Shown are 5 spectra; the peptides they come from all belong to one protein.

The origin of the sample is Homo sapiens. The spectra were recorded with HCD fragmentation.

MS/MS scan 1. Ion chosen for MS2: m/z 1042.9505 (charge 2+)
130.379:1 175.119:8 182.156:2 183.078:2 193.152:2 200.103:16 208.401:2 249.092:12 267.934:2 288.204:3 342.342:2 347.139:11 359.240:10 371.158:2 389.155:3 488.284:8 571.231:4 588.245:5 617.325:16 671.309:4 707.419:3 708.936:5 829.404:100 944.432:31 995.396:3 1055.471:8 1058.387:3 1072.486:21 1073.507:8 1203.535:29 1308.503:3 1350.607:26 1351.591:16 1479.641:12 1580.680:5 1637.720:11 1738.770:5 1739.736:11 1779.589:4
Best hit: AQM[+15.9949]TGTEFMQDPDEEALR
Confidence in the match: very strong
Other contenders: none close
Explained peaks:
130.379 1 n/a
175.119 8 y1
182.156 2 n/a
183.078 2 b2-NH3
193.152 2 n/a
200.103 16 b2
208.401 2 n/a
249.092 12 internal-M[+15.9949]T
267.934 2 n/a
288.204 3 y2
342.342 2 n/a
347.139 11 b3
359.240 10 y3
371.158 2 n/a
389.155 3 n/a
488.284 8 y4
571.231 4 n/a
588.245 5 b6-H2O
617.325 16 y5
671.309 4 n/a
707.419 3 n/a
708.936 5 n/a
829.404 100 y7
944.432 31 y8
995.396 3 b9-H2O
1055.471 8 y9-NH3
1058.387 3 n/a
1072.486 21 y9
1073.507 8 n/a
1203.535 29 y10
1308.503 3 n/a
1350.607 26 y11
1351.591 16 n/a
1479.641 12 y12
1580.680 5 y13
1637.720 11 y14
1738.770 5 y15
1739.736 11 n/a
1779.589 4 n/a

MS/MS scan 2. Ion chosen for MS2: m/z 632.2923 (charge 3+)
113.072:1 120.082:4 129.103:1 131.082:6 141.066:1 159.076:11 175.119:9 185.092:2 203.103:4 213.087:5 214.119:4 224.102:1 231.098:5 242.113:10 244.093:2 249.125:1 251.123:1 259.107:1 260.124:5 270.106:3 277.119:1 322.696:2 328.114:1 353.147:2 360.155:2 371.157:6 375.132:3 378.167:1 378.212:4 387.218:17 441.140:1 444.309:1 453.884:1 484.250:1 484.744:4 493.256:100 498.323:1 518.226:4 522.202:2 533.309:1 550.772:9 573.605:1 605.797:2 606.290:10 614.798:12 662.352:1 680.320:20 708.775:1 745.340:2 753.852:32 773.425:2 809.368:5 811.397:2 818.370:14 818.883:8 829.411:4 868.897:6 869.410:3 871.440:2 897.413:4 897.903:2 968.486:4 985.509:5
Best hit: TGTEFMQDPDEEALRR
Confidence in the match: very strong
Other contenders: none close
Explained peaks:
113.072 1 n/a
120.082 4 F immonium
129.103 1 n/a
131.082 6 a2
141.066 1 b2-H2O
159.076 11 b2
175.119 9 y1
185.092 2 internal-DP-CO
203.103 4 internal-TE-CO
213.087 5 internal-DP
214.119 4 n/a
224.102 1 n/a
231.098 5 internal-TE
242.113 10 b3-H2O
244.093 2 internal-QD
249.125 1 internal-EF-CO
251.123 1 n/a
259.107 1 internal-EF-H2O
260.124 5 b3
270.106 3 n/a
277.119 1 internal-EF
322.696 2 y5^2
328.114 1 internal-DPD
353.147 2 n/a
360.155 2 internal-TEF-H2O
371.157 6 b4-H2O
375.132 3 internal-MQD
378.167 1 internal-TEF
378.212 4 y6-H2O^2
387.218 17 y6^2
441.140 1 n/a
444.309 1 y3
453.884 1 n/a
484.250 1 y8-H2O^2
484.744 4 y8-NH3^2
493.256 100 y8^2
498.323 1 n/a
518.226 4 b5-H2O
522.202 2 internal-FMQD
533.309 1 n/a
550.772 9 y9^2
573.605 1 n/a
605.797 2 y10-H2O^2
606.290 10 y10-NH3^2
614.798 12 y10^2
662.352 1 n/a
680.320 20 y11^2
708.775 1 n/a
745.340 2 y12-NH3^2
753.852 32 y12^2
773.425 2 y6
809.368 5 y13-H2O^2
811.397 2 n/a
818.370 14 y13^2
818.883 8 n/a
829.411 4 n/a
868.897 6 y14^2
869.410 3 n/a
871.440 2 n/a
897.413 4 y15^2
897.903 2 n/a
968.486 4 y8-NH3
985.509 5 y8

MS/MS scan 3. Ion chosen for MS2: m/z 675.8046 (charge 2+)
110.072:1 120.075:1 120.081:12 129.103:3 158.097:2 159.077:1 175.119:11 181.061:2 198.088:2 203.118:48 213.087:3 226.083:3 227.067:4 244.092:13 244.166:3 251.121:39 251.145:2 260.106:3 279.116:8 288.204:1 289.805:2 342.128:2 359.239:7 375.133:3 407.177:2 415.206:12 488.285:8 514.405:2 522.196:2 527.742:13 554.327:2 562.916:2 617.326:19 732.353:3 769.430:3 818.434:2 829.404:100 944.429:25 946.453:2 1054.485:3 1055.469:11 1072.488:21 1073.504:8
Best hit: FMQDPDEEALR
Confidence in the match: very strong
Other contenders: none close
Explained peaks:
110.072 1 n/a
120.075 1 n/a
120.081 12 F immonium
129.103 3 n/a
158.097 2 n/a
159.077 1 n/a
175.119 11 y1
181.061 2 n/a
198.088 2 n/a
203.118 48 n/a
213.087 3 internal-DP
226.083 3 n/a
227.067 4 n/a
244.092 13 internal-QD
244.166 3 n/a
251.121 39 a2
251.145 2 n/a
260.106 3 internal-MQ
279.116 8 b2
288.204 1 y2
289.805 2 n/a
342.128 2 internal-PDE
359.239 7 y3
375.133 3 internal-MQD
407.177 2 b3
415.206 12 y7^2
488.285 8 y4
514.405 2 n/a
522.196 2 b4
527.742 13 y9-H2O^2
554.327 2 n/a
562.916 2 n/a
617.326 19 y5
732.353 3 y6
769.430 3 n/a
818.434 2 n/a
829.404 100 y7
944.429 25 y8
946.453 2 n/a
1054.485 3 y9-H2O
1055.469 11 y9-NH3
1072.488 21 y9
1073.504 8 n/a

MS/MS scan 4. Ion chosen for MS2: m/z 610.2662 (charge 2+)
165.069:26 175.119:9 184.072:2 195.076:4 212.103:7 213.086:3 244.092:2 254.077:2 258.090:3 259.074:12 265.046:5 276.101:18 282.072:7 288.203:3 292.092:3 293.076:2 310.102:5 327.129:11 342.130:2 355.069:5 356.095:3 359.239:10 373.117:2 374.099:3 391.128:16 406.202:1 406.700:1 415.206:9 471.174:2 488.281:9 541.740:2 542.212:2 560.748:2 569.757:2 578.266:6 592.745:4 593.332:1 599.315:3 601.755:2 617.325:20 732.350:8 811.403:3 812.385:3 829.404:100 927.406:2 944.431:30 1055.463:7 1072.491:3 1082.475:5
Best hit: M[+15.9949]QDPDEEALR
Confidence in the match: very strong
Other contenders: none close
Explained peaks:
165.069 26 n/a
175.119 9 y1
184.072 2 n/a
195.076 4 n/a
212.103 7 b2-CH4SO
213.086 3 internal-DP
244.092 2 internal-QD
254.077 2 n/a
258.090 3 b2-H2O
259.074 12 b2-NH3
265.046 5 n/a
276.101 18 b2
282.072 7 n/a
288.203 3 y2
292.092 3 n/a
293.076 2 n/a
310.102 5 n/a
327.129 11 b3-CH4SO
342.130 2 internal-PDE
355.069 5 n/a
356.095 3 n/a
359.239 10 y3
373.117 2 b3-H2O
374.099 3 b3-NH3
391.128 16 b3
406.202 1 y7-H2O^2
406.700 1 y7-H2O^2+i
415.206 9 y7^2
471.174 2 internal-PDEE
488.281 9 y4
541.740 2 n/a
542.212 2 internal-PDEEA
560.748 2 n/a
569.757 2 n/a
578.266 6 parent-CH4SO^2
592.745 4 n/a
593.332 1 n/a
599.315 3 y5-H2O
601.755 2 parent-NH3^2
617.325 20 y5
732.350 8 y6
811.403 3 n/a
812.385 3 y7-NH3
829.404 100 y7
927.406 2 y8-NH3
944.431 30 y8
1055.463 7 y9-NH3
1072.491 3 y9
1082.475 5 n/a

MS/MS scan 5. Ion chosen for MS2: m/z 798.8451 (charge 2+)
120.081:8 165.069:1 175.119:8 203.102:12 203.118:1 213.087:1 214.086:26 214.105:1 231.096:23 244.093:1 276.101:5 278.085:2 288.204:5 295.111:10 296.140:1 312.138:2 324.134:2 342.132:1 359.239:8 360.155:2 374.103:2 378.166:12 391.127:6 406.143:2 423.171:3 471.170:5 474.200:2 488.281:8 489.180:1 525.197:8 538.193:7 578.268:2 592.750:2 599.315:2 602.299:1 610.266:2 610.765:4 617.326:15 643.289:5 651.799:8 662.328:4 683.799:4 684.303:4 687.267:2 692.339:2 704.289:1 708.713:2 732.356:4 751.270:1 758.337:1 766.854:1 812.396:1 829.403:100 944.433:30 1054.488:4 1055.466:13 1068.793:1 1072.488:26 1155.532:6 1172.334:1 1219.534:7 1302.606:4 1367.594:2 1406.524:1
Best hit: TEFM[+15.9949]QDPDEEALR
Confidence in the match: very strong
Other contenders: none close
Explained peaks:
120.081 8 F immonium
165.069 1 n/a
175.119 8 y1
203.102 12 a2
203.118 1 n/a
213.087 1 b2-H2O
214.086 26 n/a
214.105 1 n/a
231.096 23 b2
244.093 1 internal-QD
276.101 5 internal-M[+15.9949]Q
278.085 2 n/a
288.204 5 y2
295.111 10 internal-FM[+15.9949]
296.140 1 n/a
312.138 2 n/a
324.134 2 n/a
342.132 1 n/a
359.239 8 y3
360.155 2 b3-H2O
374.103 2 n/a
378.166 12 b3
391.127 6 internal-M[+15.9949]QD
406.143 2 n/a
423.171 3 internal-FM[+15.9949]Q
471.170 5 internal-PDEE
474.200 2 n/a
488.281 8 y4
489.180 1 n/a
525.197 8 b4
538.193 7 internal-FM[+15.9949]QD
578.268 2 y10-CH4SO^2
592.750 2 n/a
599.315 2 y5-H2O
602.299 1 n/a
610.266 2 y10^2
610.765 4 n/a
617.326 15 y5
643.289 5 n/a
651.799 8 y11-CH4SO^2
662.328 4 n/a
683.799 4 y11^2
684.303 4 y11^2+i
687.267 2 n/a
692.339 2 n/a
704.289 1 b6-CH4SO
708.713 2 n/a
732.356 4 y6
751.270 1 b6-NH3
758.337 1 n/a
766.854 1 n/a
812.396 1 n/a
829.403 100 y7
944.433 30 y8
1054.488 4 y9-H2O
1055.466 13 y9-NH3
1068.793 1 n/a
1072.488 26 y9
1155.532 6 y10-CH4SO
1172.334 1 n/a
1219.534 7 y10
1302.606 4 n/a
1367.594 2 n/a
1406.524 1 n/a

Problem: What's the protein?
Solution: LIM domain-binding protein 3 (LDB3, O75112).

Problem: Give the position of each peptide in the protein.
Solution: AQMTGTEFMQDPDEEALR (279-296), TGTEFMQDPDEEALRR (282-297), TEFMQDPDEEALR (284-296), FMQDPDEEALR (286-296), MQDPDEEALR (287-296).

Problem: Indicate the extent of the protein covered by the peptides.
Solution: covered=19; length=727 residues; coverage=3%